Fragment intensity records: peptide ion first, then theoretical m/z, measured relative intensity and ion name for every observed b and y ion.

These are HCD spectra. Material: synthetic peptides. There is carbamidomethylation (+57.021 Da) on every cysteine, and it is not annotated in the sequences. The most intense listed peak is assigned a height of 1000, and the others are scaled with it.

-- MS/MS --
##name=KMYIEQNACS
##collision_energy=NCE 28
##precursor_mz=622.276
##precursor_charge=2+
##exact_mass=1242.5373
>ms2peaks
106.0499 Th, 93 (y1)
260.1427 Th, 78 (b2)
266.0805 Th, 1000 (y2)
333.1700 Th, 6 (b5++)
337.1176 Th, 86 (y3)
397.1993 Th, 42 (b6++)
423.2061 Th, 146 (b3)
451.1606 Th, 63 (y4)
454.2207 Th, 293 (b7++)
489.7393 Th, 422 (b8++)
536.2901 Th, 322 (b4)
569.7546 Th, 26 (b9++)
579.2191 Th, 51 (y5)
665.3327 Th, 146 (b5)
708.2617 Th, 42 (y6)
793.3913 Th, 136 (b6)
821.3458 Th, 15 (y7)
907.4342 Th, 197 (b7)
978.4713 Th, 521 (b8)
984.4091 Th, 10 (y8)
1115.4496 Th, 3 (y9)
1138.5020 Th, 39 (b9)

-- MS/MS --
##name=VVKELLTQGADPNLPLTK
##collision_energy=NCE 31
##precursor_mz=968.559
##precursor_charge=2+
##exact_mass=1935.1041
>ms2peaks
147.1128 Th, 48 (y1)
199.1441 Th, 45 (b2)
248.1605 Th, 232 (y2)
327.2391 Th, 61 (b3)
361.2445 Th, 49 (y3)
456.2816 Th, 271 (b4)
458.2973 Th, 1000 (y4)
569.3657 Th, 169 (b5)
571.3813 Th, 109 (y5)
682.4498 Th, 139 (b6)
685.4243 Th, 29 (y6)
739.9143 Th, 12 (b14++)
782.4771 Th, 867 (y7)
783.4974 Th, 290 (b7)
869.4909 Th, 82 (y16++)
897.5040 Th, 84 (y8)
911.5560 Th, 52 (b8)
968.5411 Th, 362 (y9)
1025.5626 Th, 264 (y10)
1039.6146 Th, 22 (b10)
1153.6212 Th, 81 (y11)
1154.6416 Th, 150 (b11)
1254.6688 Th, 223 (y12)
1365.7373 Th, 23 (b13)
1367.7529 Th, 120 (y13)
1478.8213 Th, 55 (b14)
1480.8369 Th, 59 (y14)
1609.8795 Th, 40 (y15)
1737.9745 Th, 11 (y16)

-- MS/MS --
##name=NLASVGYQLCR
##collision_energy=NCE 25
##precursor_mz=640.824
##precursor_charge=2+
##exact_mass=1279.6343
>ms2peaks
175.1190 Th, 38 (y1)
228.1343 Th, 692 (b2)
299.1714 Th, 392 (b3)
335.1496 Th, 75 (y2)
370.1814 Th, 5 (y5++)
386.2034 Th, 127 (b4)
398.6922 Th, 3 (y6++)
448.2263 Th, 114 (y7++)
448.2337 Th, 114 (y3)
485.2718 Th, 23 (b5)
491.7424 Th, 21 (y8++)
527.2609 Th, 64 (y9++)
542.2933 Th, 22 (b6)
576.2922 Th, 120 (y4)
583.8030 Th, 32 (y10++)
705.3566 Th, 10 (b7)
739.3556 Th, 183 (y5)
796.3770 Th, 1000 (y6)
833.4152 Th, 10 (b8)
895.4454 Th, 309 (y7)
946.4993 Th, 12 (b9)
982.4775 Th, 799 (y8)
1053.5146 Th, 832 (y9)
1106.5299 Th, 3 (b10)
1166.5986 Th, 5 (y10)

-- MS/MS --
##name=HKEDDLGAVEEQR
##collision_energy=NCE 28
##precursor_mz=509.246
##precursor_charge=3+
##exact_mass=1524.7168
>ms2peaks
175.1190 Th, 23 (y1)
303.1775 Th, 39 (y2)
313.1324 Th, 38 (b5++)
330.6692 Th, 79 (y5++)
366.1878 Th, 23 (y6++)
369.6745 Th, 44 (b6++)
395.2037 Th, 14 (b3)
398.1852 Th, 24 (b7++)
432.2201 Th, 109 (y3)
433.7038 Th, 117 (b8++)
451.2405 Th, 92 (y8++)
483.2380 Th, 65 (b9++)
508.7540 Th, 1000 (y9++)
561.2627 Th, 360 (y4)
612.2806 Th, 23 (b11++)
625.2576 Th, 41 (b5)
660.3311 Th, 228 (y5)
731.3682 Th, 63 (y6)
738.3417 Th, 53 (b6)
788.3897 Th, 147 (y7)
795.3632 Th, 253 (b7)
866.4003 Th, 100 (b8)

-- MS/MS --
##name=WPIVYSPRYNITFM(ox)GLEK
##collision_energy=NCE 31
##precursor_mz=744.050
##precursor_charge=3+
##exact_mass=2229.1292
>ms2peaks
147.1128 Th, 244 (y1)
276.1554 Th, 206 (y2)
284.1393 Th, 297 (b2)
389.2395 Th, 62 (y3)
397.2234 Th, 373 (b3)
446.2609 Th, 179 (y4)
496.2918 Th, 79 (b4)
593.2963 Th, 78 (y5)
659.3552 Th, 13 (b5)
740.3647 Th, 80 (y6)
742.8820 Th, 188 (y12++)
745.8932 Th, 13 (b12++)
746.3872 Th, 43 (b6)
786.3979 Th, 288 (y13++)
819.4274 Th, 16 (b13++)
841.4124 Th, 104 (y7)
843.4399 Th, 13 (b7)
867.9296 Th, 850 (y14++)
917.4638 Th, 1000 (y15++)
921.4558 Th, 17 (b15++)
974.0059 Th, 530 (y16++)
1022.5322 Th, 798 (y17++)
1042.5192 Th, 32 (b17++)

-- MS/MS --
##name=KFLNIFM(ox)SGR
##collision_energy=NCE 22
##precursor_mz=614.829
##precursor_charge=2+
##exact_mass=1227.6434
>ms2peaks
175.1190 Th, 52 (y1)
276.1707 Th, 358 (b2)
319.1725 Th, 94 (y3)
389.2547 Th, 278 (b3)
466.2079 Th, 131 (y4)
503.2976 Th, 76 (b4)
550.7815 Th, 284 (y9++)
613.2762 Th, 886 (y5)
616.3817 Th, 372 (b5)
726.3604 Th, 229 (y6)
763.4501 Th, 88 (b6)
840.4033 Th, 511 (y7)
910.4855 Th, 41 (b7)
953.4873 Th, 752 (y8)
997.5176 Th, 35 (b8)
1100.5558 Th, 1000 (y9)

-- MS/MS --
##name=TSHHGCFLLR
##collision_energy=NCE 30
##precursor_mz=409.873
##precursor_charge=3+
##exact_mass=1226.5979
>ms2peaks
175.1190 Th, 726 (y1)
189.0870 Th, 150 (b2)
201.1472 Th, 16 (y3++)
232.1060 Th, 27 (b4++)
260.6168 Th, 49 (b5++)
274.6814 Th, 47 (y4++)
288.2030 Th, 967 (y2)
326.1459 Th, 101 (b3)
340.6321 Th, 99 (b6++)
401.2871 Th, 878 (y3)
414.1663 Th, 60 (b7++)
451.7369 Th, 1000 (y7++)
463.2048 Th, 22 (b4)
520.2664 Th, 461 (y8++)
548.3555 Th, 740 (y4)
563.7823 Th, 302 (y9++)
680.2569 Th, 117 (b6)
708.3862 Th, 240 (y5)
765.4076 Th, 983 (y6)
827.3253 Th, 48 (b7)
902.4665 Th, 644 (y7)

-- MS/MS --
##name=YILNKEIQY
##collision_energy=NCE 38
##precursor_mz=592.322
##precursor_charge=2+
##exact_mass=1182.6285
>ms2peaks
182.0812 Th, 792 (y1)
277.1547 Th, 1000 (b2)
310.1397 Th, 194 (y2)
381.2133 Th, 44 (b6++)
390.2387 Th, 142 (b3)
423.2238 Th, 82 (y3)
504.2816 Th, 98 (b4)
552.2664 Th, 23 (y4)
632.3766 Th, 79 (b5)
680.3614 Th, 256 (y5)
761.4192 Th, 510 (b6)
794.4043 Th, 177 (y6)
874.5033 Th, 88 (b7)
907.4883 Th, 256 (y7)
1020.5724 Th, 19 (y8)

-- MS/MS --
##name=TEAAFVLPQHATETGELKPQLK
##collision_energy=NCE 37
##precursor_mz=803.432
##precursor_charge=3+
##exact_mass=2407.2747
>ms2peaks
147.1128 Th, 60 (y1)
231.0975 Th, 1000 (b2)
260.1969 Th, 136 (y2)
302.1347 Th, 673 (b3)
373.1718 Th, 177 (b4)
388.2554 Th, 50 (y3)
485.3082 Th, 892 (y4)
520.2402 Th, 54 (b5)
613.4032 Th, 109 (y5)
619.3086 Th, 12 (b6)
657.8668 Th, 15 (y12++)
726.3963 Th, 100 (y13++)
777.3834 Th, 14 (b15++)
838.9520 Th, 190 (y15++)
855.5298 Th, 13 (y7)
895.4940 Th, 50 (y16++)
912.5513 Th, 47 (y8)
1013.5990 Th, 58 (y9)
1018.5624 Th, 12 (y18++)
1142.6416 Th, 33 (y10)
1243.6892 Th, 101 (y11)
1314.7263 Th, 114 (y12)
1451.7853 Th, 69 (y13)
1676.8966 Th, 55 (y15)

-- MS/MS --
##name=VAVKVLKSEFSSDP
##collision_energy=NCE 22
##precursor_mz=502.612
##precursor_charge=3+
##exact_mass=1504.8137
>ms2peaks
116.0706 Th, 423 (y1)
171.1128 Th, 21 (b2)
231.0975 Th, 58 (y2)
270.1812 Th, 10 (b3)
398.2762 Th, 8 (b4)
497.3446 Th, 13 (b5)
551.3370 Th, 10 (b10++)
594.8530 Th, 12 (b11++)
610.4286 Th, 34 (b6)
638.3690 Th, 32 (b12++)
668.3614 Th, 5 (y12++)
695.8824 Th, 1000 (b13++)
703.8799 Th, 9 (y13++)
738.5236 Th, 6 (b7)
825.5557 Th, 3 (b8)

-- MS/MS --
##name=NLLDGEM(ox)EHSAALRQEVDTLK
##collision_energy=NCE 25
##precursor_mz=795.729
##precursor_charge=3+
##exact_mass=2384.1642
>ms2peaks
147.1128 Th, 83 (y1)
228.1343 Th, 309 (b2)
341.2183 Th, 139 (b3)
361.2445 Th, 26 (y3)
456.2453 Th, 51 (b4)
734.3994 Th, 30 (y13++)
777.3725 Th, 92 (b14++)
872.4384 Th, 32 (y15++)
936.9597 Th, 102 (y16++)
965.4704 Th, 520 (y17++)
1012.9708 Th, 99 (b18++)
1022.9838 Th, 1000 (y18++)
1079.5259 Th, 944 (y19++)
1120.0366 Th, 36 (b20++)

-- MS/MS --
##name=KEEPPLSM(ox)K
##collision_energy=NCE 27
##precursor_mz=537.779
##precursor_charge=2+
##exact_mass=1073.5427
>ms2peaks
147.1128 Th, 420 (y1)
258.1448 Th, 163 (b2)
387.1874 Th, 319 (b3)
688.3698 Th, 1000 (y6)
817.4124 Th, 305 (y7)
928.4445 Th, 130 (b8)
946.4550 Th, 415 (y8)